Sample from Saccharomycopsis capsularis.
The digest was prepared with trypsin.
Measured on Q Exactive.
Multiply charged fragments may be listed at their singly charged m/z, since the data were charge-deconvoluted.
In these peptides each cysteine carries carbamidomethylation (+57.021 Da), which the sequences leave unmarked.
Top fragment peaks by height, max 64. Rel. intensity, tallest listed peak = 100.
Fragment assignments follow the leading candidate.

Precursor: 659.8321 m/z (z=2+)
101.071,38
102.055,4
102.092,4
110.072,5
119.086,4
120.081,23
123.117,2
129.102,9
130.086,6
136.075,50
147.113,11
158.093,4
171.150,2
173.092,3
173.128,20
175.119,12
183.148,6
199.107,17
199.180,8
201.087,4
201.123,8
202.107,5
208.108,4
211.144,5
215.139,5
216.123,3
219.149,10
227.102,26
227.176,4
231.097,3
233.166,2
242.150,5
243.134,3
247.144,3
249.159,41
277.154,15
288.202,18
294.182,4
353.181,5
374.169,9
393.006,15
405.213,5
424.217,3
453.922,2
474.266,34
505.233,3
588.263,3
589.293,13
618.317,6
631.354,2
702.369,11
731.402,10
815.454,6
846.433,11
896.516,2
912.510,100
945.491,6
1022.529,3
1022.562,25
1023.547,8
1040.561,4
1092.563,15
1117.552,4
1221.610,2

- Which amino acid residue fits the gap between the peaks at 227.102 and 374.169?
  For a gap of 147.067, the match is phenylalanine (F), with residue mass 147.068.

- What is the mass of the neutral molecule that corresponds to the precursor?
  With 1.00728 as the proton mass, (m/z − 1.00728) × 2 = 1317.650 Da.

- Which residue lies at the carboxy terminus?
  Glutamate, written E.

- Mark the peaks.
  102.06 [immonium E], 120.08 [immonium F], 199.11 [a2], 227.10 [b2], 374.17 [b3], 505.23 [y4], 588.26 [b5], 618.32 [y5], 731.40 [y6], 846.43 [y7], 945.49 [y8], 1092.56 [y9], 1221.61 [y10]

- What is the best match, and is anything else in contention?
  PEFVDIINSRE (90%)